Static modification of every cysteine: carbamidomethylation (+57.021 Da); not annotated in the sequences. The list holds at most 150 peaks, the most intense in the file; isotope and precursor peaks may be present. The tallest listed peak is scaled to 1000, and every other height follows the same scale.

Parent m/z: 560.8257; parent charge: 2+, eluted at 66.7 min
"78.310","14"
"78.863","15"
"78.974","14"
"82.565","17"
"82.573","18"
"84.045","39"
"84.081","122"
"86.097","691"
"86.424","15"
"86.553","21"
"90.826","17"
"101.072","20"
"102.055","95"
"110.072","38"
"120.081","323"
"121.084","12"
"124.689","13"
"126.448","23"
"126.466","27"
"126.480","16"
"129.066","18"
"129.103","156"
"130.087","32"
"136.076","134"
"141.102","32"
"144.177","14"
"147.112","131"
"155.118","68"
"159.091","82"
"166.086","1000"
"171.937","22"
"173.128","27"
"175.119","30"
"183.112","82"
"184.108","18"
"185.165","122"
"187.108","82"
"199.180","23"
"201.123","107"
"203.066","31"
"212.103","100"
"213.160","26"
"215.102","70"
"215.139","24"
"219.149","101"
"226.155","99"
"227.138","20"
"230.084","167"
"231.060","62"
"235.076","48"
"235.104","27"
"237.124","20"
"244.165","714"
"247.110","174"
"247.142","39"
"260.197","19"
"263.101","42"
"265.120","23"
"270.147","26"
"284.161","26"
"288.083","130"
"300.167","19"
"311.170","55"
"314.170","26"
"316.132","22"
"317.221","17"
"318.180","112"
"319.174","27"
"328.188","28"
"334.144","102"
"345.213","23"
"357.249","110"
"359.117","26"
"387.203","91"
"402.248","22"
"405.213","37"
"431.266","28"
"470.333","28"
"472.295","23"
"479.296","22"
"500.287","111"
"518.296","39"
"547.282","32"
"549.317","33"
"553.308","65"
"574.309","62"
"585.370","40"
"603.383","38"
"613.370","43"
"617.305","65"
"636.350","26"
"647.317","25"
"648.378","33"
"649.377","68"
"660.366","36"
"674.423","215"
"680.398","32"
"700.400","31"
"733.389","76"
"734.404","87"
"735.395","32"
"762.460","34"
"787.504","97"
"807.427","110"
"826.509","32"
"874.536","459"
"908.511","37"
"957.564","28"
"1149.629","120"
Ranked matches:
1. VM[Oxidation]SLGFLLPK: very high
Molecular formula: C53H89N11O13S | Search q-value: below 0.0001 | Protein: Cytosolic Fe-S cluster assembly factor CFD1 (SMACR_03158, A0A8S8ZU34)
Interpreted peaks: 84.081 imm(K-17); 86.097 imm(L/I); 120.081 imm(F); 121.084 imm(F) iso1; 129.103 y1-18; 130.087 y1-17; 147.112 y1; 183.112 b2-64; 226.155 y2-18; 227.138 y2-17; 244.165 y2; 247.110 b2; 270.147 b3-64; 316.132 b3-18; 318.180 LGF internal; 334.144 b3; 357.249 y3; 405.213 SLGF internal; 431.266 LGFL internal; 470.333 y4; 674.423 y6; 700.400 b7-64; 787.504 y7; 874.536 y8

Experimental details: This sample is of Sordaria macrospora origin. Recorded for this sample: strain: R19027 (wild type); genotype: wild type; genome: PRJNA391581; material: mycelium; time: 7 days; medium: BMM liquid medium; method: trypsin digestion, pH 8. Digested with trypsin.